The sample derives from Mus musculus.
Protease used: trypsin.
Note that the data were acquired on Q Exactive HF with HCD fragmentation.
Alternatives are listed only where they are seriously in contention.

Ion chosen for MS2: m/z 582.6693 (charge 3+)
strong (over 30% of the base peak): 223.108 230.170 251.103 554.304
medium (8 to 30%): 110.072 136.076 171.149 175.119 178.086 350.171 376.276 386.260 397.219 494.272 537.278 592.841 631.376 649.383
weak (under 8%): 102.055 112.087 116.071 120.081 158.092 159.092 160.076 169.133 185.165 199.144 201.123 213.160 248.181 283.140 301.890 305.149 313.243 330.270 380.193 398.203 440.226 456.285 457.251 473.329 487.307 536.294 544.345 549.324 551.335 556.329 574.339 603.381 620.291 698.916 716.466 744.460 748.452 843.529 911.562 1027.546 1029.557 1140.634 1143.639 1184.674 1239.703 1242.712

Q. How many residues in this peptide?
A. Number of residues: 13.

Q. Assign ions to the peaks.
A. 175.12 is y1 +R, 457.25 is y4 +PGQ, 554.30 is y5 +P, 911.56 is y6 +K[TMT6plex], 456.29 is y6(2+), 549.32 is y7(2+) +W, 1184.67 is y8 +S, 592.84 is y8(2+), 649.38 is y9(2+) +L, 698.92 is y10(2+) +V, 748.45 is y11(2+) +V, 251.10 is b2 +SY, 350.17 is b3 +V, 158.09 is y1-NH3, 440.23 is y4-NH3, 537.28 is y5-NH3, 223.11 is a2, 171.15 is int VV-CO, 185.17 is int VL-CO, 199.14 is int VV, 201.12 is int LS, 213.16 is int VL, 283.14 is int PGQ, 380.19 is int PPGQ, 544.35 is int WK[TMT6plex], 631.38 is int SWK[TMT6plex], 744.46 is int LSWK[TMT6plex], 112.09 is imm(R-NH3), 136.08 is imm(Y), 159.09 is imm(W), 230.17 is whole tag

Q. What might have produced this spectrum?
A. SYVVLSWK[TMT6plex]PPGQR
Confidence: 99%
Runners-up: -